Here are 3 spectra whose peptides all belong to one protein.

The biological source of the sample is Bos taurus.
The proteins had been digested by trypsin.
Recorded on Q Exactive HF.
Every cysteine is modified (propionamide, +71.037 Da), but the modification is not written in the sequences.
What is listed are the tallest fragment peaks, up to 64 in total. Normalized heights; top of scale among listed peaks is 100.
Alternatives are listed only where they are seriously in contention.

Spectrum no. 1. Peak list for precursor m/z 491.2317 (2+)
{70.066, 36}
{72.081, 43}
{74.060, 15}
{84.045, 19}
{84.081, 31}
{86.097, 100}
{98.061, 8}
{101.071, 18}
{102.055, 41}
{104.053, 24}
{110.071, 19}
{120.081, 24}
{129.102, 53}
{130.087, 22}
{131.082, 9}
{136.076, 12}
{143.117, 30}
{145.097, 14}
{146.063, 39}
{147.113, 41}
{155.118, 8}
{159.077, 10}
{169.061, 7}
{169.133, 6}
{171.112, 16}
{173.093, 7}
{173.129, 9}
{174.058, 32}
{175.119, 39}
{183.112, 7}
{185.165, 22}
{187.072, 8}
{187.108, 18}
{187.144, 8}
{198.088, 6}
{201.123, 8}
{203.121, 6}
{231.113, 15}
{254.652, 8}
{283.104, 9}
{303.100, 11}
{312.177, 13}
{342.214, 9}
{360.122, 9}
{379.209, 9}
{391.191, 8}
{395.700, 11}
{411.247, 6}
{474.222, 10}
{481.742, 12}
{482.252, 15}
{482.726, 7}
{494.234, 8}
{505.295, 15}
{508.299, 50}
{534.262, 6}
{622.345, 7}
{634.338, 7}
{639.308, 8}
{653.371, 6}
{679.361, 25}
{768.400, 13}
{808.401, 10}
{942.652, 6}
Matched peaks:
ion	m/z
Imm-P	70.066
Imm-V	72.081
Imm-E-H2O	84.045
Imm-E	102.055
Imm-M	104.053
Imm-H	110.071
a(1)+	146.063
b(1)+	174.058
y(1)+	175.119
y(4)++	254.652
b(2)+	303.100
y(2)+	312.177
b(3)+	360.122
y(7)-H2O++	395.700
y(3)+	411.247
precursor-NH3++	482.726
y(4)+	508.299
y(5)+	622.345
y(6)+	679.361
y(7)+	808.401
Match: [+42.0106]-MEGNPVHR
Confidence in the match: near certain
Other candidates: n/a

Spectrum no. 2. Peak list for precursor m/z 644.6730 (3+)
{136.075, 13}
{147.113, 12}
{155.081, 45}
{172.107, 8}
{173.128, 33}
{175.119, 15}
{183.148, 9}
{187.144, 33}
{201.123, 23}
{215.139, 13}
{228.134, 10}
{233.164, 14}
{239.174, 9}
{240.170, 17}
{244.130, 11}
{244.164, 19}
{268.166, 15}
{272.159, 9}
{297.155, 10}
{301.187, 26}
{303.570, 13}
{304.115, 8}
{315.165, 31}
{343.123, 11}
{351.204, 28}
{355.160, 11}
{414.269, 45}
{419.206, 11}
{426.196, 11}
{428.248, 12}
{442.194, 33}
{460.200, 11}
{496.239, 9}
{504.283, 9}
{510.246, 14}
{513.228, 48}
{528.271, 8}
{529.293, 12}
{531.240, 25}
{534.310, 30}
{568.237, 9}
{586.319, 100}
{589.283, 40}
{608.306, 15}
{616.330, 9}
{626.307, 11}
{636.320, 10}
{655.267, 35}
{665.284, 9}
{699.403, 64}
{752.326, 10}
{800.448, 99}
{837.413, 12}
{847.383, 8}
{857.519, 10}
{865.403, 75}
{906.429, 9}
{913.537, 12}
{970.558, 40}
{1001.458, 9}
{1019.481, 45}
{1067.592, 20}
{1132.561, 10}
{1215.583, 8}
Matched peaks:
ion	m/z
y(1)+	147.113
internal PG	155.081
a(2)+	173.128
internal IT-CO	187.144
b(2)+	201.123
internal IT	215.139
y(2)+	244.164
internal LPG	268.166
internal GIT	272.159
y(3)+	301.187
y(4)+	414.269
b(10)++	510.246
y(5)+	529.293
y(11)++	534.310
b(5)+	568.237
y(6)+	586.319
b(12)-H2O++	608.306
b(6)+	655.267
y(7)+	699.403
b(7)+	752.326
y(8)+	800.448
a(8)+	837.413
b(8)-H2O+	847.383
b(8)+	865.403
y(9)+	913.537
y(10)+	970.558
b(10)-H2O+	1001.458
b(10)+	1019.481
y(11)+	1067.592
b(11)+	1132.561
b(12)-H2O+	1215.583
Match: SLDDHSPLPGITIGDIGPK
Confidence in the match: near certain
Other candidates: n/a

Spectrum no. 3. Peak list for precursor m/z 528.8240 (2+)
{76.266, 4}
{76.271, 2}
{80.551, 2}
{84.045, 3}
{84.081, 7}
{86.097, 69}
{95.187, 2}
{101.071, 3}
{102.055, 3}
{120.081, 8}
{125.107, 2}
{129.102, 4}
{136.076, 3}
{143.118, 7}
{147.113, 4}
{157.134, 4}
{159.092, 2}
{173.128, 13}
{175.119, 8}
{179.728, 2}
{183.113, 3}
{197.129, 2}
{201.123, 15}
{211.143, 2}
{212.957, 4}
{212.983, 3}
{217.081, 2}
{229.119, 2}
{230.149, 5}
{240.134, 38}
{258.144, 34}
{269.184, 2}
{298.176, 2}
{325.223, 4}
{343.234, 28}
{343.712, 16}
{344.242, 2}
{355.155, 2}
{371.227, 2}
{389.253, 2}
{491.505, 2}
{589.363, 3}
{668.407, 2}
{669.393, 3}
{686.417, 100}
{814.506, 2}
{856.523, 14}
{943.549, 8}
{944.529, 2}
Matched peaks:
ion	m/z
Imm-L/I	86.097
a(2)+	173.128
y(1)+	175.119
b(2)-H2O+	183.113
b(2)+	201.123
internal LP	211.143
a(3)+	230.149
b(3)-H2O+	240.134
b(3)+	258.144
internal LPS	298.176
a(4)+	343.234
y(6)++	343.712
b(4)+	371.227
y(3)+	389.253
y(5)+	589.363
b(7)+	668.407
y(6)-NH3+	669.393
y(6)+	686.417
y(8)+	856.523
y(9)+	943.549
Match: LSGLPSLLTR
Confidence in the match: near certain
Other candidates: n/a

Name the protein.
Acyl-coenzyme A oxidase (ACOX2, A0AAA9TCA5).

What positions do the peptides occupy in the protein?
MEGNPVHR (1-8), SLDDHSPLPGITIGDIGPK (227-245), LSGLPSLLTR (421-430).

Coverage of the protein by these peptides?
Covered residues: 37/682 (5%).